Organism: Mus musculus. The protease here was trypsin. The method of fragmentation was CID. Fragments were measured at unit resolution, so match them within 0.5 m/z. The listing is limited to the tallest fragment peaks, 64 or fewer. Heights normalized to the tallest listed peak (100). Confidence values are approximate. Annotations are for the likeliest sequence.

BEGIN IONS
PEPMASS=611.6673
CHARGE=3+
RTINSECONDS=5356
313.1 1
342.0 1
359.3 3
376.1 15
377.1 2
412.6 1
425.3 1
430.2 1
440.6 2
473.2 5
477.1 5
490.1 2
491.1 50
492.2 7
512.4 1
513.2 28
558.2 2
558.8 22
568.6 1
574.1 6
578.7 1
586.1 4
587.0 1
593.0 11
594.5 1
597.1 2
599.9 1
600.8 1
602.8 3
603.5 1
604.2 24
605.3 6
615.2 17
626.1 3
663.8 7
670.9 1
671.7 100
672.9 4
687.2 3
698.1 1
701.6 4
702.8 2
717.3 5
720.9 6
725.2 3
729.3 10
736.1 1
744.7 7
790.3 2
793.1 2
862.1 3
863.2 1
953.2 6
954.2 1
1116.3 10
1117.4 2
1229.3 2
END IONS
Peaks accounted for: y1 +K[+229.1629] 376.1; y2 +D 491.1; y3 +L 604.2; y4 +L 717.3; y5 2+ +Y 440.6; b6 953.2; b6 2+ 477.1; b7 +Y 1116.3; b7 2+ 558.8; b8 2+ +L 615.2; b9 2+ +L 671.7; b10 2+ +D 729.3; y2-H2O 473.2; b3-H2O 513.2; y1 isotope 377.1; y2 isotope 492.2; y3 isotope 605.3; b6 isotope 954.2; b7 isotope 1117.4
Proposed peptides:
* [+229.1629]-TVTDFC[+57.0215]YLLDK[+229.1629], 99%
PTMs: a TMT 6/10/11-plex tag on the N-terminus, carbamidomethylation on C6 and a TMT 6/10/11-plex tag on K11
Monoisotopic mass: 1831.9796 Da
Precursor mass error: +0.3 ppm
Explained intensity: 76%
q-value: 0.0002
Neutral mass: 1831.980 Da